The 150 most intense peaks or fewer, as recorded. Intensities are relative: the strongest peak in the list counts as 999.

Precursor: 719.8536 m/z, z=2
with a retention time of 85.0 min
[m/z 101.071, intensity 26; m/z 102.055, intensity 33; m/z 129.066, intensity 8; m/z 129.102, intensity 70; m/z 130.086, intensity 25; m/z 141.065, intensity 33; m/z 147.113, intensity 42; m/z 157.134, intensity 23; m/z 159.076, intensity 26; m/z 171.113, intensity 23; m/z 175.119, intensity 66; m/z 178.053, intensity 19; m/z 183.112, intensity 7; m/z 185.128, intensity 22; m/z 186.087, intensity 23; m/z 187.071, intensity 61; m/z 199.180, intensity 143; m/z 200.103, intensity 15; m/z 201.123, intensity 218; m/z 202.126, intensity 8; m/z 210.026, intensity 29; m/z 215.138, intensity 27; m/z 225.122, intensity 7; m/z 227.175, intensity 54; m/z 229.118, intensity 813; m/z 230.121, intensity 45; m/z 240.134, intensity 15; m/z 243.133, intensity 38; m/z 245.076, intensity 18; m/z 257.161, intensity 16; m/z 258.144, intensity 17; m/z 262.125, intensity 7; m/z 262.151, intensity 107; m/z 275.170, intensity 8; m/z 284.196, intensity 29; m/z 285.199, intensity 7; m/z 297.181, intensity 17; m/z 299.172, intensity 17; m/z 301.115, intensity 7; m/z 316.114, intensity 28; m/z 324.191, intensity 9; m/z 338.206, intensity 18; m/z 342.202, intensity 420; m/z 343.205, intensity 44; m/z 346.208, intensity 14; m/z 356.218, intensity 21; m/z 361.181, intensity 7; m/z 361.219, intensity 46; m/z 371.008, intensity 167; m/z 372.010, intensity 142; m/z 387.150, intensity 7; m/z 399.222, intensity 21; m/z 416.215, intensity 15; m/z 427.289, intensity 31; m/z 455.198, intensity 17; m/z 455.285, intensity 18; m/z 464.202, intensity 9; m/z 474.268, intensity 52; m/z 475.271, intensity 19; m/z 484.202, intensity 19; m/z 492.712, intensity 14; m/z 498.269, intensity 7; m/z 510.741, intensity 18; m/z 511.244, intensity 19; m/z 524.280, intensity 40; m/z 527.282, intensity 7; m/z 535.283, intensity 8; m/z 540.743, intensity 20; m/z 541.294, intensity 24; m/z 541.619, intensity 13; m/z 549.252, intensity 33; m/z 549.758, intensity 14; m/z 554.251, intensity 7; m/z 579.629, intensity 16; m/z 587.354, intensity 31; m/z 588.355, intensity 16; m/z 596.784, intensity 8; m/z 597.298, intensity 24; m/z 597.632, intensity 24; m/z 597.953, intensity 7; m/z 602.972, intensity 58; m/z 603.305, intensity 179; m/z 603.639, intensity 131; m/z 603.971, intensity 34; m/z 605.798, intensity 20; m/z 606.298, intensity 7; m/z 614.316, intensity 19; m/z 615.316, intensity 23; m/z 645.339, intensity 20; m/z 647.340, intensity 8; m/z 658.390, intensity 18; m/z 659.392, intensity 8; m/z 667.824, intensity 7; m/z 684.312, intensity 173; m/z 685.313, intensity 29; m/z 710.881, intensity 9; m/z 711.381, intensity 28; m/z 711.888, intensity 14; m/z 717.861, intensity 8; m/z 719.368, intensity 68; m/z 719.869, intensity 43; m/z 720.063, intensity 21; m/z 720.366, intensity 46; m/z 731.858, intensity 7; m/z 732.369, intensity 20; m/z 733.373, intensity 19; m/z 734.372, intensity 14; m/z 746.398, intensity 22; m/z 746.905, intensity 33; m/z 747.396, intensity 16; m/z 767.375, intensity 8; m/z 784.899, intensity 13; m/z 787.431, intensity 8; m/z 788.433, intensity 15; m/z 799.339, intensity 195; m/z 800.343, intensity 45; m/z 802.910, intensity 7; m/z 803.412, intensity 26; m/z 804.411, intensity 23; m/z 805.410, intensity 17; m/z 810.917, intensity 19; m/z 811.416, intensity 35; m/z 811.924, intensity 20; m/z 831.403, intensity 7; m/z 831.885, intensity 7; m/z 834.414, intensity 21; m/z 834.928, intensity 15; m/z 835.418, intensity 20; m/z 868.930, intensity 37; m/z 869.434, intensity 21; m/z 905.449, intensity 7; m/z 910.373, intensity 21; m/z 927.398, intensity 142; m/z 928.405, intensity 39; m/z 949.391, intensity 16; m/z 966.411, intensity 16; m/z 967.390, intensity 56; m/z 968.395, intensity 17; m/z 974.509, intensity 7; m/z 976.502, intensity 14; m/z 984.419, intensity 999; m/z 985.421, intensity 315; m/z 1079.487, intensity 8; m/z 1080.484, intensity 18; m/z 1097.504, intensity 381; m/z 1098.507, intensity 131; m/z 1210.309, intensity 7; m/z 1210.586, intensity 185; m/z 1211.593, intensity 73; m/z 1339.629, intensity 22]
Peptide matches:
- VELLGQDC[Carbamidomethyl]YVSR, 0.99
Mods: carbamidomethylation on C8
Chemical formula: C61H99N17O21S
Theoretical neutral mass: 1437.6922 Da
Mass error: +0.3 ppm
Explained intensity: 69%
Protein's organism: Pseudomonas aeruginosa
Order not shown by the fragments: none
Peaks accounted for: y8 = 984.419 | b2 = 229.118 | b3 = 342.202 | y9 = 1097.504 | y8 13C = 985.421 | a2 = 201.123 | y6 = 799.339 | y10 = 1210.586 | y5 = 684.312 | LL-28 internal = 199.180 | y7 = 927.398 | y9 13C = 1098.507 | y2 = 262.151 | y10 13C = 1211.593 | y1 = 175.119 | y8-17 = 967.390 | LL internal = 227.175 | y3 = 361.219 | b2 13C = 230.121 | y6 13C = 800.343 | b3 13C = 343.205 | y4 = 524.280 | y7 13C = 928.405 | EL internal = 243.133 | y9^2 = 549.252 | imm E = 102.055 | a4 = 427.289 | y5 13C = 685.313 | LLG internal = 284.196 | EL-28 internal = 215.138 | imm Q = 101.071 | LG internal = 171.113 | GQ internal = 186.087 | y11 = 1339.629 | ELL internal = 356.218 | y7-17 = 910.373 | y10^2 = 605.798 | y9-17^2 = 540.743 | y8-17^2 = 484.202 | y9-17 = 1080.484 | ELL-18 internal = 338.206 | b4 = 455.285 | y8-17 13C = 968.395 | y7-18^2 = 455.198 | LGQ internal = 299.172 | y8-18 = 966.411 | y9^2 13C = 549.758 | y8^2 = 492.712 | b3-18 = 324.191 | y7^2 = 464.202 | a2 13C = 202.126 | y9-18 = 1079.487 | GQD internal = 301.115 | EL-18 internal = 225.122 | y10^2 13C = 606.298 | LLG internal 13C = 285.199

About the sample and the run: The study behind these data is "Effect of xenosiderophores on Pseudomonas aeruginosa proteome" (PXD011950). The sample was sourced from Pseudomonas aeruginosa PAO1. Sample details: strain: PAO1; material: cell lysate; medium: iron-starvation medium. Proteins were digested with trypsin. Analysis was carried out on Q Exactive.